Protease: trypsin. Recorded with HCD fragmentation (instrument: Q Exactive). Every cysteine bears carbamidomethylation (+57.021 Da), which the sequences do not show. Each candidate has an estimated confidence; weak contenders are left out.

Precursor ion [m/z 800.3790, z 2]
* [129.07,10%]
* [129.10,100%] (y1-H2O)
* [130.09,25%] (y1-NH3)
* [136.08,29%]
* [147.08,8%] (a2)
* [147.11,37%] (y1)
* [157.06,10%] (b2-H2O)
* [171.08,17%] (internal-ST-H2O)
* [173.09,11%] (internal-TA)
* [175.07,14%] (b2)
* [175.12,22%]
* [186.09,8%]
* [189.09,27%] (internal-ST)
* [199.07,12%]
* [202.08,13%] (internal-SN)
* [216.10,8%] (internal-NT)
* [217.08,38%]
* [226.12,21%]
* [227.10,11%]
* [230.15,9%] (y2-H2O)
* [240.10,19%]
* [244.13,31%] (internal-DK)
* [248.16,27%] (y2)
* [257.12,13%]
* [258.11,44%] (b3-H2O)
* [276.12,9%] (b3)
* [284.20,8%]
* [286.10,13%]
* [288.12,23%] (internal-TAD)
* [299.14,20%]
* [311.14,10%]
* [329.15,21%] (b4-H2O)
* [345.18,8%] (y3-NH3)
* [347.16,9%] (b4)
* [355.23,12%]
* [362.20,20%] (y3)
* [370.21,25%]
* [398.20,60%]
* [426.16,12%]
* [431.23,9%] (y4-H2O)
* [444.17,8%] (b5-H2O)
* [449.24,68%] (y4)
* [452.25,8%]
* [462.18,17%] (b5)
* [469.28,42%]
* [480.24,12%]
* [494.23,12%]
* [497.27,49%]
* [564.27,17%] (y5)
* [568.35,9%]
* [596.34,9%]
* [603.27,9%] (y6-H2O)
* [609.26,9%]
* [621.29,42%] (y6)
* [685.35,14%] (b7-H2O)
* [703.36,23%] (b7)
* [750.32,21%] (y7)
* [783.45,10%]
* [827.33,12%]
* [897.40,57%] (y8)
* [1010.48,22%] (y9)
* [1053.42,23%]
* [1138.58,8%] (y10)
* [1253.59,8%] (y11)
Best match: SSTADKIFEGN(deam)SNTK
Probability: 99%
Share of listed intensity explained: 60% | Backbone bonds with an ion: 13 of 14 | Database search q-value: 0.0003 | Neutral mass: 1598.743 Da